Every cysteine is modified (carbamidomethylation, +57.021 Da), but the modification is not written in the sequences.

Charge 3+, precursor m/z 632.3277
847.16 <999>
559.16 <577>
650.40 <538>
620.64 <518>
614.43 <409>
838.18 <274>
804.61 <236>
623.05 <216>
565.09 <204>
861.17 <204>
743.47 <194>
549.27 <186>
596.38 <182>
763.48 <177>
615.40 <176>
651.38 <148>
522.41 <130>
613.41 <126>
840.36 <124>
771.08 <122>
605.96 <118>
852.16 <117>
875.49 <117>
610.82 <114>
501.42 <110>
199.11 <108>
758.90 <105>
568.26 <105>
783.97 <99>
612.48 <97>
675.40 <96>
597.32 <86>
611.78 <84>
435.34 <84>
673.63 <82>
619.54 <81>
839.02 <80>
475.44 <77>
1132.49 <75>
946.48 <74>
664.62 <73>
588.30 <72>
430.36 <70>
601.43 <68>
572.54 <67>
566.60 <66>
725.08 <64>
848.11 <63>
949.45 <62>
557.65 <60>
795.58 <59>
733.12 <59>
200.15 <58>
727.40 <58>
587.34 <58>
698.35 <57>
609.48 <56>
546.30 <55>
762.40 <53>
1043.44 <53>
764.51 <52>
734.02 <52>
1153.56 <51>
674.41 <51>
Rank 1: TTPFVEAEAWLTNFLR - very strong, 99%
PTMs: none; Molecular formula: C89H131N21O25; Calculated monoisotopic mass: 1893.9625 Da; Precursor mass error: -0.6 ppm; Share of listed intensity explained: 46%; Cleavages seen: 12 of 15; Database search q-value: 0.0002
Fragment assignments:
847.16 <999> [y14^2+]
559.16 <577> [?]
650.40 <538> [y5]
620.64 <518> [?]
614.43 <409> [b11-H2O^2+]
838.18 <274> [y14-H2O^2+]
804.61 <236> [b14^2+]
623.05 <216> [?]
565.09 <204> [?]
861.17 <204> [b15^2+]
743.47 <194> [?]
549.27 <186> [y4]
596.38 <182> [?]
763.48 <177> [y6]
615.40 <176> [?]
651.38 <148> [y5 isotope]
522.41 <130> [?]
613.41 <126> [?]
840.36 <124> [?]
771.08 <122> [?]
605.96 <118> [?]
852.16 <117> [b15-H2O^2+]
875.49 <117> [b8]
610.82 <114> [y10^2+]
501.42 <110> [?]
199.11 <108> [?]
758.90 <105> [?]
568.26 <105> [?]
783.97 <99> [?]
612.48 <97> [?]
675.40 <96> [b6 or y11^2+]
597.32 <86> [?]
611.78 <84> [?]
435.34 <84> [y3]
673.63 <82> [?]
619.54 <81> [?]
839.02 <80> [?]
475.44 <77> [y7^2+]
1132.49 <75> [b10]
946.48 <74> [b9]
664.62 <73> [?]
588.30 <72> [?]
430.36 <70> [?]
601.43 <68> [?]
572.54 <67> [?]
566.60 <66> [?]
725.08 <64> [y12^2+]
848.11 <63> [?]
949.45 <62> [y7]
557.65 <60> [?]
795.58 <59> [b14-H2O^2+]
733.12 <59> [?]
200.15 <58> [?]
727.40 <58> [?]
587.34 <58> [?]
698.35 <57> [?]
609.48 <56> [?]
546.30 <55> [b5]
762.40 <53> [?]
1043.44 <53> [?]
764.51 <52> [y6 isotope]
734.02 <52> [?]
1153.56 <51> [?]
674.41 <51> [?]

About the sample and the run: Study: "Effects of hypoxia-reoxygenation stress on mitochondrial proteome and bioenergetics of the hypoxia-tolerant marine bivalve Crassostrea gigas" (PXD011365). The sample was taken from Magallana gigas. The sample: material: gill mitochondria; extract: phosphoprotein-enriched mitochondrial proteins. Proteins were cut into peptides with trypsin. The fragmentation method was CID. Fragment masses are of low resolution, good to about 0.5 m/z.